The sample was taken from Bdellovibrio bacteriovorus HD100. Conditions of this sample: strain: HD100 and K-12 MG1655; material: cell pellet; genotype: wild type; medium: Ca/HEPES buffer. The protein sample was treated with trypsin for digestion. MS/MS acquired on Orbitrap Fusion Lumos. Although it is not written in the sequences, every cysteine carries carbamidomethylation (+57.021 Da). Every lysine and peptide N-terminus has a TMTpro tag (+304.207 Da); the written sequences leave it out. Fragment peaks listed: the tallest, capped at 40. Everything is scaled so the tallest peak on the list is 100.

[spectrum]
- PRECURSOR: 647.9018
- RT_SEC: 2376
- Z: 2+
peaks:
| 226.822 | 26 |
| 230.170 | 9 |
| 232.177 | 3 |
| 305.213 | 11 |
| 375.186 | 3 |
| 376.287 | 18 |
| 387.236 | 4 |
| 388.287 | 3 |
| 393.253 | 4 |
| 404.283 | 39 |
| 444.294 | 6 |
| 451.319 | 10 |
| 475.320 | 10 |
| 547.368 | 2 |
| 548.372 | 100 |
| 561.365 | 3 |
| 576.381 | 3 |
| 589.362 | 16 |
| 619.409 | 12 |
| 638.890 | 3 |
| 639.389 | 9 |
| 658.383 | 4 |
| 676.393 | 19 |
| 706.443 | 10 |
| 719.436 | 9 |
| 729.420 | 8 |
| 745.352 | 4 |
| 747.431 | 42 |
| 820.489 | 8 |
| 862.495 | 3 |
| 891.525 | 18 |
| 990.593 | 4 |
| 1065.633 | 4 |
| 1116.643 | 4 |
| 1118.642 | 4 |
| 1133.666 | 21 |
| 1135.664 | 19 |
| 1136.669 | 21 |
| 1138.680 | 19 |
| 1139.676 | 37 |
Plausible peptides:
1) VANSAPK (prob. 99%)
Modified residues: only the fixed ones
Molecular formula: C45[13C]14H101N11[15N]4O16
Calculated monoisotopic mass: 1293.7902 Da
Precursor error: -0.9 ppm
Cleavages seen: 6 of 6
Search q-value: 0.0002
Protein's organism: Bdellovibrio bacteriovorus
Measured neutral mass: 1293.789 Da
Order not fixed by the main ion series: none
Marked peaks:
451.32 → y1
548.37 → y2
619.41 → y3
706.44 → y4
820.49 → y5
891.53 → y6
404.28 → b1
475.32 → b2
589.36 → b3
676.39 → b4
747.43 → b5
658.38 → b4-H2O
729.42 → b5-H2O
376.29 → a1
561.37 → a3
719.44 → a5
639.39 → precursor-NH3(2+)
305.21 → tag ion